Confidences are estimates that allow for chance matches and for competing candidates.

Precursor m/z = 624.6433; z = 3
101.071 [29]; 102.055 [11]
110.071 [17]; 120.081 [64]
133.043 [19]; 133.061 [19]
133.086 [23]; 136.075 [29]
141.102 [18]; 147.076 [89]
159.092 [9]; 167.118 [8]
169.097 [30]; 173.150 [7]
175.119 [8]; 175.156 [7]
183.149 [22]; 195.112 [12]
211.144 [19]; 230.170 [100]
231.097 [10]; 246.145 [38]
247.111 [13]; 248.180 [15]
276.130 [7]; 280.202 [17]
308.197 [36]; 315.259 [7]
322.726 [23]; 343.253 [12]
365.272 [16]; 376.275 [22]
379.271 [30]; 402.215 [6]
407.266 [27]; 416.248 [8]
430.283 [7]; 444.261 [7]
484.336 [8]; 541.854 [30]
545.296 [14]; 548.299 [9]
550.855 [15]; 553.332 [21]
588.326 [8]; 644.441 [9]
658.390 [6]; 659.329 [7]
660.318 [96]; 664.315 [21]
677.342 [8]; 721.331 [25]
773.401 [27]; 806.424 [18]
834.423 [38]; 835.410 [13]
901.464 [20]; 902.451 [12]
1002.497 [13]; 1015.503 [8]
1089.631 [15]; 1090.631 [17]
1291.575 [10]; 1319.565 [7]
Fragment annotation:
  147.076 y1
  246.145 y2
  553.332 y5
  416.248 b1
  545.296 b2
  660.318 b3
  773.401 b4
  901.464 b5
  1015.503 b6
  308.197 int PPL
  407.266 int PPLV
  101.071 immonium Q
  102.055 immonium E
  133.043 immonium C(cam)
  159.092 immonium W
  230.170 cleaved tag
Sequence: [TMT6plex]-WEDIQNSGC[Carbamidomethyl]PPLVQ (99%)
PTMs: a TMT 6/10/11-plex tag on the N-terminus and carbamidomethylation on C9 | Formula: C79[13C]4H127N20[15N]O26S | Mass error: -0.3 ppm | Backbone bonds with an ion: 9 of 13 | Organism: Equus caballus | Order taken from the database: S7-C9, P10-L12

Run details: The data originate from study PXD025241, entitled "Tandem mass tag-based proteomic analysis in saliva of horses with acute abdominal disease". The sample material stems from Equus caballus. Conditions of this sample: material: saliva; mixed conditions: acute abdominal disease and healthy horses with pooled internal standard. Enzyme: trypsin. The instrument in this experiment was Q Exactive Plus.